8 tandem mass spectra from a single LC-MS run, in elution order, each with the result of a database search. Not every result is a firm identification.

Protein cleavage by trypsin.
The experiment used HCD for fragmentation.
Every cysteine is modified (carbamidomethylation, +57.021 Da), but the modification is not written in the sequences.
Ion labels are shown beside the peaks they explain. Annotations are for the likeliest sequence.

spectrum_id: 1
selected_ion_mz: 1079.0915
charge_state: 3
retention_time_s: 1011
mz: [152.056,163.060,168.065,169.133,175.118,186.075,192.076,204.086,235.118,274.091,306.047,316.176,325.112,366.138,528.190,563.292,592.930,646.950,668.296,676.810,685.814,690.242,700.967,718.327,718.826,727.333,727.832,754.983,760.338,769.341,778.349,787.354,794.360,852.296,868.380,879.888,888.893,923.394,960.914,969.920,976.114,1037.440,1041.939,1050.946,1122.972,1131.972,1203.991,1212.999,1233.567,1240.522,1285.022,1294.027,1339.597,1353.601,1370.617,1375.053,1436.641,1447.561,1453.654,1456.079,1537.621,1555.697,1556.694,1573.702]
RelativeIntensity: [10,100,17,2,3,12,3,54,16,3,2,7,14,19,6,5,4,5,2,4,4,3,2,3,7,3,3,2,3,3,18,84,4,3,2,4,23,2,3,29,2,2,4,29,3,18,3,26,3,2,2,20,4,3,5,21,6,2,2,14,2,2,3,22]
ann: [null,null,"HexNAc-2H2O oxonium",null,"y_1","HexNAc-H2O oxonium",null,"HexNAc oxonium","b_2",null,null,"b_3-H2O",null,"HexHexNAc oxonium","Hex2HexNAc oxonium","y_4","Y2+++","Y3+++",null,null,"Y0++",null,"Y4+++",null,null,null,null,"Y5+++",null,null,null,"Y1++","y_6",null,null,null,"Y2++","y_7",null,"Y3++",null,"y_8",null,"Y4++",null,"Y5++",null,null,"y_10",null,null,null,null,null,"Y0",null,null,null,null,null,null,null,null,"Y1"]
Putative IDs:
1) HPVNECAPYQR carrying about 1865 Da of N-glycan of unsettled composition (90%)

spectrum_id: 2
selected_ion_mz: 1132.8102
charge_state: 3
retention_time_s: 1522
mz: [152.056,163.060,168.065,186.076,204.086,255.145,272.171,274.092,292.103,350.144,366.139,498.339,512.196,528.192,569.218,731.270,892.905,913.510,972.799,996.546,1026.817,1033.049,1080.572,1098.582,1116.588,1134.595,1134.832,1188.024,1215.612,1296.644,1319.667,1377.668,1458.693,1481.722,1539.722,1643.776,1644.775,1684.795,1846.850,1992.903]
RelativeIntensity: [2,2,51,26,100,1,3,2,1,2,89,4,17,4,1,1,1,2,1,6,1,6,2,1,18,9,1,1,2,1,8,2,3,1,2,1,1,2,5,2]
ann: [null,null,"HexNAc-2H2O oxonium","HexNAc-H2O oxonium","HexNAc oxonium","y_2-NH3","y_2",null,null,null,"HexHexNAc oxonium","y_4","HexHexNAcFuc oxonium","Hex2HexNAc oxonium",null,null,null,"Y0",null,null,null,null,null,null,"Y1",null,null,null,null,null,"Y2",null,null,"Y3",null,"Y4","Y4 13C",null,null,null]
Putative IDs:
1) NVSDIIPR plus an N-glycan near 2483 Da; its composition is open (90%)

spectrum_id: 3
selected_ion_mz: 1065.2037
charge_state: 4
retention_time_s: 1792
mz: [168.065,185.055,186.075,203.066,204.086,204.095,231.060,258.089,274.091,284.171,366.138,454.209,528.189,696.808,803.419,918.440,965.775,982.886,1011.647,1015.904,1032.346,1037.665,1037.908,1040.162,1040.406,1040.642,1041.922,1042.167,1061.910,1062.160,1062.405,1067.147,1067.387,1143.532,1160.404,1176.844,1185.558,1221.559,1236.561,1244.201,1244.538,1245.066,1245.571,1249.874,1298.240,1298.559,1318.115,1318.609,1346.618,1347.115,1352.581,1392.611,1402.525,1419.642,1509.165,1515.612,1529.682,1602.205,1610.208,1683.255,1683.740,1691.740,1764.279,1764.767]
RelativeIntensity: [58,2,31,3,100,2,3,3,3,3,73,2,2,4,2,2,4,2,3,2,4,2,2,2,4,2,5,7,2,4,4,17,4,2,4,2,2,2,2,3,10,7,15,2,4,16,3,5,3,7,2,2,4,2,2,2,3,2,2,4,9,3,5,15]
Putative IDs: no peptide assigned

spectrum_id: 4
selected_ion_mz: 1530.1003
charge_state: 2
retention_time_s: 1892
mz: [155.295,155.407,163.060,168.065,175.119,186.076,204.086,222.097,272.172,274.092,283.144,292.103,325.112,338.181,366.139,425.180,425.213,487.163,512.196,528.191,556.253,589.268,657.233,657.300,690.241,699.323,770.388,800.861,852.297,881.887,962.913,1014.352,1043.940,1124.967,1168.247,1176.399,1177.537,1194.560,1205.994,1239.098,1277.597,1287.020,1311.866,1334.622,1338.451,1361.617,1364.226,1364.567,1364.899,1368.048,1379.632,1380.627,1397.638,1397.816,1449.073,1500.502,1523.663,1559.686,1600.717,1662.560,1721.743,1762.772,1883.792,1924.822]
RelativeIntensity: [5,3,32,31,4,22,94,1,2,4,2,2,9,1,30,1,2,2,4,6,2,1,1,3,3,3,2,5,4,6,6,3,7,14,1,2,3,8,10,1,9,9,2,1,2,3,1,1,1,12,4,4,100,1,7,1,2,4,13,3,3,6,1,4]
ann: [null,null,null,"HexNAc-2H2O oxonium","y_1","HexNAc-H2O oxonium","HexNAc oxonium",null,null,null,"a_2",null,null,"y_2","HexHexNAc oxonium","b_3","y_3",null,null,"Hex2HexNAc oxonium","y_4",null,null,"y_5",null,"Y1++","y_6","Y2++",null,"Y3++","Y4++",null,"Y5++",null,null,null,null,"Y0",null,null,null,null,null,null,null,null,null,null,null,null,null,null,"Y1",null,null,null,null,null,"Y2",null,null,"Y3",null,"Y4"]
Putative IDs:
1) YFNLTMSYR, glycosylated (about 1865 Da of glycan, composition uncertain) (90%)

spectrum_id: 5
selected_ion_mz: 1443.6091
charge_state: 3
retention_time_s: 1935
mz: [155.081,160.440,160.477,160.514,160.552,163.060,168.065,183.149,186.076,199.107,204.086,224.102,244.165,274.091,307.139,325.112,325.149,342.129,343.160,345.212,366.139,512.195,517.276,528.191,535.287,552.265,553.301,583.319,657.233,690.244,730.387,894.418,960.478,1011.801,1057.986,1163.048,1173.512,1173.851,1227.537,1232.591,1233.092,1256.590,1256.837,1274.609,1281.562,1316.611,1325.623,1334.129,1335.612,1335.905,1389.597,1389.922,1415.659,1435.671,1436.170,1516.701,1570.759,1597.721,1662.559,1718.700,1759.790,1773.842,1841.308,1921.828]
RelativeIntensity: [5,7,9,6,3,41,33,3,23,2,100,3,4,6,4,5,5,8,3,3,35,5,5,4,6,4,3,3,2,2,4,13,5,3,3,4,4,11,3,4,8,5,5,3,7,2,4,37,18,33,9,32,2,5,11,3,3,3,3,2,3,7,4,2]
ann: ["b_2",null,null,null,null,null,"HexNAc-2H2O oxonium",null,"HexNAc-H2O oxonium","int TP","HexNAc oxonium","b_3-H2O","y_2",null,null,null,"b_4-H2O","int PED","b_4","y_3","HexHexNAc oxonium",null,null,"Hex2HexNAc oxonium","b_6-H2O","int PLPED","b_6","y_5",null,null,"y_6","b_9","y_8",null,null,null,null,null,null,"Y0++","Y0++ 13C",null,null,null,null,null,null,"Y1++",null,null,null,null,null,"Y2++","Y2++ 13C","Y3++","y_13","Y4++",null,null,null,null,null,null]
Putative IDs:
1) GPSTPLPEDPNWNVTEFHTTPK with an N-glycan of about 1865 Da, composition not settled (90%)

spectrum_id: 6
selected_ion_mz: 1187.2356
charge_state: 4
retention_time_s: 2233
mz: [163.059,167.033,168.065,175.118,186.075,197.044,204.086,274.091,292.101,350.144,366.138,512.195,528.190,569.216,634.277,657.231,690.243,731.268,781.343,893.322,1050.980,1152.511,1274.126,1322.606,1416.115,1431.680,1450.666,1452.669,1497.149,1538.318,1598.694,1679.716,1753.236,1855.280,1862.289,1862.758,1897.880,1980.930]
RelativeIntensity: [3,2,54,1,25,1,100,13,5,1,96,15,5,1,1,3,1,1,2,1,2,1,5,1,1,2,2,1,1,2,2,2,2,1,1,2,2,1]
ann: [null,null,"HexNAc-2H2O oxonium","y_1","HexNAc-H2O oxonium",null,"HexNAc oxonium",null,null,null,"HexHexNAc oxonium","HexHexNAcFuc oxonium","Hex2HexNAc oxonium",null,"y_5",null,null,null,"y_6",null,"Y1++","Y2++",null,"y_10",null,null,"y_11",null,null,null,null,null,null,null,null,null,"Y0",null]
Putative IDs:
1) NFSVQWNQIFSENER plus an N-glycan near 2848 Da; its composition is open (90%)

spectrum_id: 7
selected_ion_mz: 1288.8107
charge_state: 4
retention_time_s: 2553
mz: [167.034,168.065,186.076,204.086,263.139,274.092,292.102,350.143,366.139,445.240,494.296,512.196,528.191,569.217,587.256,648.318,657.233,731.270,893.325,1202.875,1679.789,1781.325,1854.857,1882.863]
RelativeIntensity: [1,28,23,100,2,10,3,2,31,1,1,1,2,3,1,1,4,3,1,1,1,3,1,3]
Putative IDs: unassigned

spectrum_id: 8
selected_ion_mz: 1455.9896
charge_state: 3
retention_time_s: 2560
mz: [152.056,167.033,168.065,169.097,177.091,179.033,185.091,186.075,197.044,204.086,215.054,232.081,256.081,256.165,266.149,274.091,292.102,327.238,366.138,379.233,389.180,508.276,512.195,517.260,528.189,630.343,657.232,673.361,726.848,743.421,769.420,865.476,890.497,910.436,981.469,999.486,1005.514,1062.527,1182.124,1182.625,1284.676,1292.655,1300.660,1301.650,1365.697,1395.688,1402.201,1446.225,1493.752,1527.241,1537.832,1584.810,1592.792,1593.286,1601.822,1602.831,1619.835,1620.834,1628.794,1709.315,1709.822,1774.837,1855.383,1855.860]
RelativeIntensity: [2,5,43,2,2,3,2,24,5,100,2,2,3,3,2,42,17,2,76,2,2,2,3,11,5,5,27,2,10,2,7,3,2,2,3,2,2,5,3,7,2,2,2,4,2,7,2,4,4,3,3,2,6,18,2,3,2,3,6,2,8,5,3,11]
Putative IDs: unknown